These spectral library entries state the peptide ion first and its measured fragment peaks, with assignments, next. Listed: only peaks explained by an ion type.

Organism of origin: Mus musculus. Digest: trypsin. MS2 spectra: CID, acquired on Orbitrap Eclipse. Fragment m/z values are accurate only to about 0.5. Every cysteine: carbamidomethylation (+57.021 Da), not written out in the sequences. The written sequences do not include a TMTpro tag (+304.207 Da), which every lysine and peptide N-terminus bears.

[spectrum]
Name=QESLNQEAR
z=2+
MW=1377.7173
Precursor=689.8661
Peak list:
    246.22|2069 = y2
    405.24|779 = a1
    433.28|4581 = b1
    562.55|3683 = b2
    600.27|577 = y5-NH3
    617.32|1287 = y5
    649.51|1244 = b3
    680.91|3872 = prec-H2O(2+)
    744.48|653 = b4-H2O
    762.41|2996 = b4
    817.51|5465 = y7
    876.63|2277 = b5
    946.56|5211 = y8
    1004.70|1290 = b6
    1133.62|10000 = b7
    1134.64|1046 = b7 isotope
    1204.59|2594 = b8
    1205.50|608 = b8 isotope
Certainty: 99%